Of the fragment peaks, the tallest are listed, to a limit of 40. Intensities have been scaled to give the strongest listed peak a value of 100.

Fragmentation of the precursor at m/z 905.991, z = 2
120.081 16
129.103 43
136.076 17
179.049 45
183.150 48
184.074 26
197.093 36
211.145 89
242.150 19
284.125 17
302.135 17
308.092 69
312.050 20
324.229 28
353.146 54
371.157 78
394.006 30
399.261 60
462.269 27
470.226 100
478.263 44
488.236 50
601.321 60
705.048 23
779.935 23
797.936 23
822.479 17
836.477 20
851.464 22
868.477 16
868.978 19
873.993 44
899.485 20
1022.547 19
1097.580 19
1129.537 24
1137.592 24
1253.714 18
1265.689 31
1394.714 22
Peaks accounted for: internal PL-CO 183.150, b2-H2O 197.093, internal PL 211.145, b3-H2O 284.125, b3 302.135, internal PLI 324.229, b4-H2O 371.157, y4 399.261, b5-H2O 470.226, b5 488.236, b6 601.321, b8 851.464, b16 2+ 868.477, b16 2+ iso1 868.978, precursor-CH4SO 2+ 873.993, y10 1097.580, b11 1137.592, b12 1265.689, b13-H2O 1394.714
Matches: {"[Acetyl]-TASSVLLHTGQKM[Oxidation]PLIG": "high, 99%"}
PTMs: acetylation on the N-terminus and oxidation on M13
Molecular formula: C79H135N21O25S
Calculated monoisotopic mass: 1809.9659 Da
Share of listed intensity explained: 57%
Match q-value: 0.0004
Neutral mass: 1809.967 Da
Order not fixed by the main ion series: T1-S3, S4-V5, T9-Q11, P14-I16

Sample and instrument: Origin (species): Mus musculus. Digestion enzyme: none used. Spectra were acquired by HCD fragmentation.